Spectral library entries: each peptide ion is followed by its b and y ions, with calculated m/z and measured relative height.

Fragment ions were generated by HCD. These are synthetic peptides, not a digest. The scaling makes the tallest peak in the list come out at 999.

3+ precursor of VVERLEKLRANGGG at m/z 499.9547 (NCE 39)
133.061 100 y2
190.082 20 y3
199.144 70 b2
386.725 10 y8++
484.288 30 b4
531.263 70 y6
562.351 20 b9++
585.839 140 y11++
597.372 20 b5
644.347 120 y7
650.360 619 y12++
654.891 50 b11++
683.402 60 b12++
699.894 999 y13++
711.912 40 b13++
726.414 30 b6
772.442 100 y8
854.509 30 b7
901.485 50 y9
1014.569 60 y10

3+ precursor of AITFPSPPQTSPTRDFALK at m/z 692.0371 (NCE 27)
147.113 20 y1
185.128 120 b2
260.197 10 y2
286.176 170 b3
433.245 10 b4
478.302 20 y4
680.865 40 y12++
729.391 559 y13++
772.907 110 y14++
821.433 999 y15++
894.968 130 y16++
945.491 190 y17++
947.531 20 y8
1135.611 10 y10
1360.722 20 y12
1457.775 10 y13

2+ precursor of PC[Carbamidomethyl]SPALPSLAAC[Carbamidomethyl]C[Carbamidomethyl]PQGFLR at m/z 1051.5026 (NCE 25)
175.119 20 y1
258.091 120 b2
345.123 180 b3
513.213 110 b5
626.297 569 b6
717.404 60 y6
738.858 50 y13++
795.400 20 y14++
810.381 20 b8
877.435 30 y7
879.445 210 y16++
922.961 110 y17++
923.466 90 b9
994.503 60 b10
1002.976 40 y18++
1037.466 50 y8
1065.540 20 b11
1108.503 100 y9
1179.540 140 y10
1292.624 50 y11
1379.656 20 y12
1476.709 999 y13
1589.793 80 y14
1757.883 80 y16
1844.915 50 y17

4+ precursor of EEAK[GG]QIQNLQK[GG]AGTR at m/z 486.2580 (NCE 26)
175.119 90 y1
259.092 90 b2
276.167 70 y2
286.637 20 b4++
323.685 370 y5++
333.188 869 y3
377.207 40 y9+++
387.714 140 y6++
404.225 999 y4
407.209 30 b6++
414.902 100 y10+++
444.257 270 y7++
457.588 30 y11+++
501.278 500 y8++
538.301 120 y12+++
561.980 240 y13+++
565.307 679 y9++
584.801 30 b9++
604.994 20 y14+++
621.849 529 y10++
646.363 490 y5
648.831 20 b10++
685.879 90 y11++
700.326 80 b5
774.422 350 y6
813.410 30 b6
887.506 130 y7
1001.549 140 y8
1129.607 10 y9

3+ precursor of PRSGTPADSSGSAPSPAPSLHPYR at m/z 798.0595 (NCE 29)
175.119 120 y1
391.693 100 b8++
435.235 999 y3
499.262 150 b5
507.236 70 b11++
519.280 559 y9++
550.752 150 b12++
572.294 190 y4
586.271 190 b13++
611.322 509 y11++
634.797 70 b14++
646.841 110 y12++
678.313 90 b15++
726.839 60 b16++
762.358 120 b17++
772.410 60 y6
782.379 320 b8
805.900 60 y16++
869.463 649 y7
940.500 80 y8
979.472 110 b21++
1013.465 70 b11
1037.553 589 y9
1100.497 140 b12
1124.585 180 y10
1171.534 599 b13
1221.637 809 y11
1292.675 120 y12
1355.619 110 b15
1523.708 110 b17

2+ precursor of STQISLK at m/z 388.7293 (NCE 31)
147.113 879 y1
189.087 440 b2
260.197 380 y2
294.689 10 y5++
317.146 50 b3
345.213 50 y6++
347.229 999 y3
430.230 30 b4
460.313 709 y4
588.372 529 y5
689.419 150 y6

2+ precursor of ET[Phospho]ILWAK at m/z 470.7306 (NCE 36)
147.113 739 y1
218.150 999 y2
259.160 20 y4++
404.229 999 y3
517.313 829 y4
630.397 160 y5

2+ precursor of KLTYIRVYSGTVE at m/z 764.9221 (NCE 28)
148.060 287 y1
242.186 337 b2
247.129 512 y2
343.234 112 b3
348.177 37 y3
405.198 50 y4
492.230 100 y5
506.297 62 b4
512.277 12 y9++
519.311 50 b8++
562.827 75 b9++
591.338 75 b10++
619.381 125 b5
641.861 999 b11++
691.396 962 b12++
754.362 12 y7
775.482 62 b6
874.551 75 b7
910.463 150 y8
1023.547 150 y9
1037.614 162 b8
1124.646 62 b9
1181.668 75 b10
1186.610 175 y10
1282.715 237 b11
1287.658 637 y11
1381.784 62 b12
1400.742 275 y12

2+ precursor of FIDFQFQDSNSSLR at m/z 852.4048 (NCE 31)
175.119 130 y1
261.160 270 b2
288.203 50 y2
375.235 80 y3
376.187 599 b3
462.267 90 y4
523.255 60 b4
576.310 110 y5
651.314 70 b5
663.342 370 y6
778.369 440 y7
798.382 60 b6
906.428 549 y8
1053.496 999 y9
1181.555 370 y10
1328.623 210 y11
1443.650 450 y12